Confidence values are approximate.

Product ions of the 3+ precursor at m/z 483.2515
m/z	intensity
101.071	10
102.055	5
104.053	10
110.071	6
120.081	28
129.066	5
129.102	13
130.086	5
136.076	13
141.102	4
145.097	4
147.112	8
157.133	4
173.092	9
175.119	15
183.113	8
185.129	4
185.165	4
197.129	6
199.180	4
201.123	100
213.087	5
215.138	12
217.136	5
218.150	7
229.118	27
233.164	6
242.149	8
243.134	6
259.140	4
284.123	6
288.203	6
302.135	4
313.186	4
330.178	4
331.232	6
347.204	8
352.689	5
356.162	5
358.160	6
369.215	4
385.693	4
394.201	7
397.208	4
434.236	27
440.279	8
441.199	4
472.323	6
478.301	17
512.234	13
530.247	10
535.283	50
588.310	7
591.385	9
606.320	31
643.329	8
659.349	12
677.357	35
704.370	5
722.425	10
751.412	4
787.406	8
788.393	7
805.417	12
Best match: DLETALQAATSATR
Chance of being right: 0.99
Modified residues: none
Elemental formula: C59H102N18O24
Monoisotopic mass: 1446.7314 Da
Precursor error: +0.9 ppm
Bond coverage: 10 of 13
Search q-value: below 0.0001
Annotation: 175.119 -> y1; 347.204 -> y3; 434.236 -> y4; 535.283 -> y5; 606.320 -> y6; 677.357 -> y7; 805.417 -> y8; 229.118 -> b2; 358.160 -> b3; 530.247 -> b5; 643.329 -> b6; 259.140 -> y2-NH3; 330.178 -> y3-NH3; 588.310 -> y6-H2O; 659.349 -> y7-H2O; 787.406 -> y8-H2O; 788.393 -> y8-NH3; 441.199 -> b4-H2O; 512.234 -> b5-H2O; 201.123 -> a2; 145.097 -> int(TA-CO); 157.133 -> int(AL-CO); 173.092 -> int(TA); 185.129 -> int(AL); 242.149 -> int(LQ); 284.123 -> int(ETA-H2O); 302.135 -> int(ETA); 313.186 -> int(ALQ); 101.071 -> Imm-Q; 102.055 -> Imm-E
Likely also present: ELMIFLAK [z=2] - 147.112 -> y1; 218.150 -> y2; 243.134 -> b2; 331.232 -> y3; 478.301 -> y4; 591.385 -> y5; 722.425 -> y6

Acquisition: The sample was prepared from Nasonia vitripennis. Cleaved with trypsin. Which instrument? Q Exactive HF.